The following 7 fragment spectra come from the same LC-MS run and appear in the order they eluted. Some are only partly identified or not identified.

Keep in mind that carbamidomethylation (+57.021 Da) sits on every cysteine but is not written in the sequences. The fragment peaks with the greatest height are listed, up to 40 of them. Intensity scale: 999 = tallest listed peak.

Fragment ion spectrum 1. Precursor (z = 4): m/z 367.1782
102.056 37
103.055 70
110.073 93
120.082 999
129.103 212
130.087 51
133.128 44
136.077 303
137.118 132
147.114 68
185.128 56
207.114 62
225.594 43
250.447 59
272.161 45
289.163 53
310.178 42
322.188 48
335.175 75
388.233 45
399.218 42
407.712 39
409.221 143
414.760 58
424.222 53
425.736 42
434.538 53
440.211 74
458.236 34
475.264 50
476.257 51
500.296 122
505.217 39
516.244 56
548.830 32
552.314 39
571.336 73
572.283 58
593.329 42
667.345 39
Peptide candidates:
- FCKDTFDKNYK - 99%
Modified residues: only the fixed ones; Monoisotopic mass: 1464.6708 Da; Bond coverage: 8 of 10; Measured neutral mass: 1464.684 Da
Matched peaks: 120.082 = imm. F; 129.103 = y1-H2O; 130.087 = y1-NH3; 136.077 = imm. Y; 147.114 = y1; 310.178 = y2; 407.712 = y6^2; 424.222 = y3; 440.211 = y10^3; 458.236 = y7^2; 552.314 = y4; 667.345 = y5

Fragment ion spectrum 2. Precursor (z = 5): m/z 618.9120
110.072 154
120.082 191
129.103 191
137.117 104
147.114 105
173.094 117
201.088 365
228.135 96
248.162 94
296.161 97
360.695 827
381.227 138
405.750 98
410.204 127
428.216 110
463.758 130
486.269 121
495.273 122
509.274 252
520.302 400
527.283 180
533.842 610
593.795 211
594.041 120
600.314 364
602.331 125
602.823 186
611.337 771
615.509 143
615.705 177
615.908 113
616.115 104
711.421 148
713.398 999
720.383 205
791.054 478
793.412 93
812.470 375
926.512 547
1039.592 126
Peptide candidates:
- SRIPEKVFQASPEDHEKYGGDPQNPHK - 60%
Measured neutral mass: 3089.524 Da
Matched peaks: 110.072 = imm. H; 120.082 = imm. F; 129.103 = y1-H2O; 147.114 = y1; 360.695 = y6^2; 381.227 = y3; 405.750 = b7^2; 495.273 = y4; 615.509 = precursor-NH3^5; 615.705 = precursor-NH3^5 isotope; 615.908 = precursor-NH3^5 2nd isotope; 711.421 = b6; 720.383 = y6; 791.054 = b21^3

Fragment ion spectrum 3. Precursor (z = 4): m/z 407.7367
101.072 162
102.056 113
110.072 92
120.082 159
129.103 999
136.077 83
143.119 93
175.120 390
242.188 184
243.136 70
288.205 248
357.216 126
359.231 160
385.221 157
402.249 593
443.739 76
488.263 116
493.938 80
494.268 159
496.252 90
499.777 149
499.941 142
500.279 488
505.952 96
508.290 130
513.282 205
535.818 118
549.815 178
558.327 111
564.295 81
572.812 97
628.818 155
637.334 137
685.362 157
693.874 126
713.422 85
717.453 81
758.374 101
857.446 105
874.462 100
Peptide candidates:
- LKLEETREVQNLR - 99%
Modified residues: none; Monoisotopic mass: 1626.9053 Da; Bond coverage: 9 of 12; Measured neutral mass: 1626.918 Da
Matched peaks: 101.072 = imm. Q; 102.056 = imm. E; 175.120 = y1; 242.188 = b2; 243.136 = int. LE; 288.205 = y2; 385.221 = y3-NH3; 402.249 = y3; 499.777 = y8-NH3^2; 500.279 = b8^2; 508.290 = y8^2; 513.282 = y4-NH3; 549.815 = b9^2; 564.295 = y9-NH3^2; 572.812 = y9^2; 628.818 = y10-NH3^2; 637.334 = y10^2; 685.362 = y11-NH3^2; 693.874 = y11^2

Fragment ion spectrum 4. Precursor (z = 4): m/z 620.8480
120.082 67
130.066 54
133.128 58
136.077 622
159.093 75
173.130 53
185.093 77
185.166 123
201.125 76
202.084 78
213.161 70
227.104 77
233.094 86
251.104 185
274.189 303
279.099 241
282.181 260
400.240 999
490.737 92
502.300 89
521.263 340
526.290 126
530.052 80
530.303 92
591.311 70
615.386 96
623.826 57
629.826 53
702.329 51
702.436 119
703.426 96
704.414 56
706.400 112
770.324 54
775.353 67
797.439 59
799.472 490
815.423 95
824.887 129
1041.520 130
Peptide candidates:
- VTYPGAGKLPHIIGGSDLIAHHAR - 60%
Measured neutral mass: 2479.363 Da
Matched peaks: 136.077 = imm. Y; 173.130 = a2; 201.125 = b2; 530.052 = y21^4; 530.303 = y21^4 isotope; 591.311 = y5; 706.400 = y21^3; 797.439 = y15^2

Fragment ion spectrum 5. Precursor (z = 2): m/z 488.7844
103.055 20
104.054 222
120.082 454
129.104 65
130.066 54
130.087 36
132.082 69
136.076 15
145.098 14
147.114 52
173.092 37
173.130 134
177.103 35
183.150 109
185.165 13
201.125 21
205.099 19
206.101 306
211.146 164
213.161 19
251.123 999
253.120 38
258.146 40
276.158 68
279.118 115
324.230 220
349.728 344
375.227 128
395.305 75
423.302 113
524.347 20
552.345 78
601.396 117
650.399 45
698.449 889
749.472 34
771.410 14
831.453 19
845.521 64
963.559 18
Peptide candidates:
- MFPLLVEK - 99%
Modified residues: none; Monoisotopic mass: 975.5463 Da; Bond coverage: 6 of 7; Measured neutral mass: 975.554 Da
Matched peaks: 104.054 = imm. M; 120.082 = imm. F; 129.104 = y1-H2O; 130.087 = y1-NH3; 147.114 = y1; 183.150 = int. PL-CO; 185.165 = int. LV-CO; 211.146 = int. PL; 213.161 = int. LV; 251.123 = a2; 258.146 = y2-H2O; 276.158 = y2; 279.118 = b2; 324.230 = int. PLL; 349.728 = y6^2; 375.227 = y3; 423.302 = int. PLLV; 552.345 = int. PLLVE; 601.396 = y5; 698.449 = y6; 845.521 = y7

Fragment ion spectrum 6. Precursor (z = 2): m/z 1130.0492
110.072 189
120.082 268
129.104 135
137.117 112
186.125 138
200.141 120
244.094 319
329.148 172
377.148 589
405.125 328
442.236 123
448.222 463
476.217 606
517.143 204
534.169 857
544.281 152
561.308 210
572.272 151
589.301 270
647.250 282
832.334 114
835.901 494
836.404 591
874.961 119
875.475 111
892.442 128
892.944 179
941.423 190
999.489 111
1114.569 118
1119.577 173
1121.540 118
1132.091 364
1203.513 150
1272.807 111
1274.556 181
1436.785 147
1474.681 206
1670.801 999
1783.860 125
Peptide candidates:
- FDNVLPVSLAFDKCTACSSK - 90%
Modified residues: only the fixed ones; Monoisotopic mass: 2258.0711 Da; Bond coverage: 7 of 19; Measured neutral mass: 2258.084 Da
Matched peaks: 120.082 = imm. F; 129.104 = y1-H2O; 329.148 = int. DNV; 377.148 = b3; 448.222 = a4; 476.217 = b4; 561.308 = a5; 572.272 = b5-NH3; 589.301 = b5; 835.901 = y15^2; 836.404 = y15^2 isotope; 892.442 = y16^2; 892.944 = y16^2 isotope; 941.423 = y8; 1121.540 = precursor-NH3^2; 1203.513 = y10; 1274.556 = y11; 1474.681 = y13; 1670.801 = y15

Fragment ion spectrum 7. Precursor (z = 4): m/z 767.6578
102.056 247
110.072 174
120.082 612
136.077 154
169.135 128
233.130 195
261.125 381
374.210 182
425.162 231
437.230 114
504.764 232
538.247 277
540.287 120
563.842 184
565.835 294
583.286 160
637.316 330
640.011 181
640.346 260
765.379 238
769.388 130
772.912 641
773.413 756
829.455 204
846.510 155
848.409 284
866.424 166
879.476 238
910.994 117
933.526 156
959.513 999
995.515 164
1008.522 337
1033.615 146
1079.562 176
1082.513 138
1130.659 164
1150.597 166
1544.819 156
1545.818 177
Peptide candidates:
- WHLLSELEAAPYLPQEEKSPLFSVQR - 90%
Modified residues: none; Monoisotopic mass: 3066.5815 Da; Bond coverage: 9 of 25; Measured neutral mass: 3066.602 Da
Matched peaks: 102.056 = imm. E; 110.072 = imm. H; 120.082 = imm. F; 136.077 = imm. Y; 233.130 = int. PY-CO; 261.125 = int. PY; 374.210 = int. PYL; 437.230 = b3; 504.764 = b8^2; 540.287 = b9^2; 640.011 = y16^3; 640.346 = y16^3 isotope; 772.912 = y13^2; 773.413 = y13^2 isotope; 829.455 = y14^2; 879.476 = b7; 910.994 = y15^2; 933.526 = y8; 959.513 = y16^2; 1008.522 = b8; 1079.562 = b9; 1150.597 = b10; 1544.819 = y13; 1545.818 = y13 isotope

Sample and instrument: Material from Homo sapiens was analysed. Digestion protease: trypsin. Tandem mass spectra were obtained by HCD.